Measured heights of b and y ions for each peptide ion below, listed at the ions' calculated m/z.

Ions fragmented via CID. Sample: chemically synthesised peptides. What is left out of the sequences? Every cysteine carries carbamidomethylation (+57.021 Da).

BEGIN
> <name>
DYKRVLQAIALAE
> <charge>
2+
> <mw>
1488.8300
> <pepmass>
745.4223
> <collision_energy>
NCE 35
n|mass|intensity %|Annotation
1|219.098|4|y2
2|332.182|4|y3
3|403.219|12|y4
4|452.256|4|b7^2+
5|487.775|15|b8^2+
6|516.303|6|y5
7|544.317|24|b9^2+
8|563.294|9|b4
9|579.835|76|b10^2+
10|587.340|6|y6
11|606.377|20|y11^2+
12|636.377|100|b11^2+
13|662.362|17|b5
14|671.896|95|b12^2+
15|687.909|21|y12^2+
16|715.398|6|y7
17|775.446|22|b6
18|828.483|2|y8
19|903.505|34|b7
20|974.542|29|b8
21|1083.652|4|y10
22|1087.626|69|b9
23|1158.663|30|b10
24|1271.747|5|b11
END

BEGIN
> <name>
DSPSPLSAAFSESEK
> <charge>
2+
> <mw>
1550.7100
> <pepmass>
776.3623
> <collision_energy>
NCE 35
n|mass|intensity %|Annotation
1|363.187|2|y3
2|387.151|4|b4
3|492.230|2|y4
4|579.262|10|y5
5|583.290|13|y11^2+
6|597.288|3|b6
7|675.333|100|y13^2+
8|684.320|3|b7
9|718.849|5|y14^2+
10|726.330|8|y6
11|755.357|4|b8
12|797.368|9|y7
13|826.394|4|b9
14|868.405|7|y8
15|955.437|12|y9
16|973.463|5|b10
17|1068.521|2|y10
18|1165.573|25|y11
19|1189.537|1|b12
20|1252.606|2|y12
21|1349.658|1|y13
22|1405.612|1|b14
END

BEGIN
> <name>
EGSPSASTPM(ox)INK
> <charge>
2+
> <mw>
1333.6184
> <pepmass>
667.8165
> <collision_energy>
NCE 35
n|mass|intensity %|Annotation
1|261.156|5|y2
2|274.103|1|b3
3|374.240|2|y3
4|458.188|2|b5
5|521.275|1|y4
6|529.225|5|b6
7|531.268|100|y10^2+
8|574.784|16|y11^2+
9|603.295|7|y12^2+
10|616.257|2|b7
11|618.328|42|y5
12|717.305|4|b8
13|719.376|20|y6
14|806.408|35|y7
15|877.445|14|y8
16|964.477|5|y9
17|1061.530|12|y10
18|1074.477|4|b11
19|1188.520|2|b12
END

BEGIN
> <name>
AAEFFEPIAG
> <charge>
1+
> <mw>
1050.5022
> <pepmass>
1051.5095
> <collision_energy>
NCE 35
n|mass|intensity %|Annotation
1|357.213|9|y4
2|419.193|1|b4
3|486.256|4|y5
4|566.261|4|b5
5|633.324|2|y6
6|695.304|41|b6
7|780.393|2|y7
8|792.356|3|b7
9|905.440|38|b8
10|909.435|3|y8
11|976.477|100|b9
END